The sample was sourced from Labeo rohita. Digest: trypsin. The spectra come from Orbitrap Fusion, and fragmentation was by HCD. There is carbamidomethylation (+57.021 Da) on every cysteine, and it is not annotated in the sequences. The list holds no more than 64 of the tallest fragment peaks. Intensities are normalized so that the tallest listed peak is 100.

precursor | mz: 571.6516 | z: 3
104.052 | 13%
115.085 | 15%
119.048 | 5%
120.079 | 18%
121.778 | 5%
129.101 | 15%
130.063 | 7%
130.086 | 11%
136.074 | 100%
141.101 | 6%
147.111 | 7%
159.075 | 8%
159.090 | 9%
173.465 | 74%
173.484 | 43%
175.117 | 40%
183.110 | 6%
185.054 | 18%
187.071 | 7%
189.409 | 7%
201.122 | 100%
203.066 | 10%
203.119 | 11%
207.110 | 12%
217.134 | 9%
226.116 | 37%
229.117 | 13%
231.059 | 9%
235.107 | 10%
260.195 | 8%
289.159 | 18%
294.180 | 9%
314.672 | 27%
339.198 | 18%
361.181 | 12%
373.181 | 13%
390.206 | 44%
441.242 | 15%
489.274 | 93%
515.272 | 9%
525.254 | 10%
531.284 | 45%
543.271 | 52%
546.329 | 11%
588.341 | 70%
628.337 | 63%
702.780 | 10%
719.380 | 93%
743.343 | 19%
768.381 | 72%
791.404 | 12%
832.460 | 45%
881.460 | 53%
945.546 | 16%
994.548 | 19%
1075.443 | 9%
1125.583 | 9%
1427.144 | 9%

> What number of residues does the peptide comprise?
Length: 16 residues.

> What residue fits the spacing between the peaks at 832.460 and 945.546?
The residue matching the gap of 113.086 is leucine or isoleucine (L/I), residue mass 113.084.

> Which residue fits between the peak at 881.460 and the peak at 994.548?
Taking the difference yields 113.088, in agreement with leucine or isoleucine (L/I), residue mass 113.084.

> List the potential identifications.
KDEGIPQILMVVTGGR, probability 99%

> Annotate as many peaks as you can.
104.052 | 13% [M immonium]
115.085 | 15% [unassigned]
119.048 | 5% [unassigned]
120.079 | 18% [unassigned]
121.778 | 5% [unassigned]
129.101 | 15% [unassigned]
130.063 | 7% [unassigned]
130.086 | 11% [unassigned]
136.074 | 100% [unassigned]
141.101 | 6% [unassigned]
147.111 | 7% [unassigned]
159.075 | 8% [int TG]
159.090 | 9% [unassigned]
173.465 | 74% [unassigned]
173.484 | 43% [unassigned]
175.117 | 40% [y1]
183.110 | 6% [int VT-18]
185.054 | 18% [unassigned]
187.071 | 7% [int EG]
189.409 | 7% [unassigned]
201.122 | 100% [int VT]
203.066 | 10% [unassigned]
203.119 | 11% [unassigned]
207.110 | 12% [unassigned]
217.134 | 9% [unassigned]
226.116 | 37% [b2-18]
229.117 | 13% [unassigned]
231.059 | 9% [unassigned]
235.107 | 10% [unassigned]
260.195 | 8% [unassigned]
289.159 | 18% [y3]
294.180 | 9% [unassigned]
314.672 | 27% [unassigned]
339.198 | 18% [int IPQ]
361.181 | 12% [unassigned]
373.181 | 13% [y4-17]
390.206 | 44% [y4]
441.242 | 15% [unassigned]
489.274 | 93% [y5]
515.272 | 9% [unassigned]
525.254 | 10% [unassigned]
531.284 | 45% [unassigned]
543.271 | 52% [b5]
546.329 | 11% [unassigned]
588.341 | 70% [y6]
628.337 | 63% [unassigned]
702.780 | 10% [unassigned]
719.380 | 93% [y7]
743.343 | 19% [unassigned]
768.381 | 72% [b7]
791.404 | 12% [unassigned]
832.460 | 45% [y8]
881.460 | 53% [b8]
945.546 | 16% [y9]
994.548 | 19% [b9]
1075.443 | 9% [unassigned]
1125.583 | 9% [b10]
1427.144 | 9% [unassigned]

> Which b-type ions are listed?
b5, b7, b8, b9 and b10.

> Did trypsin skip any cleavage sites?
The sequence shows 1: after K1.

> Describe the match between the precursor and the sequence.
Computed m/z 571.6503, giving +2.3 ppm error.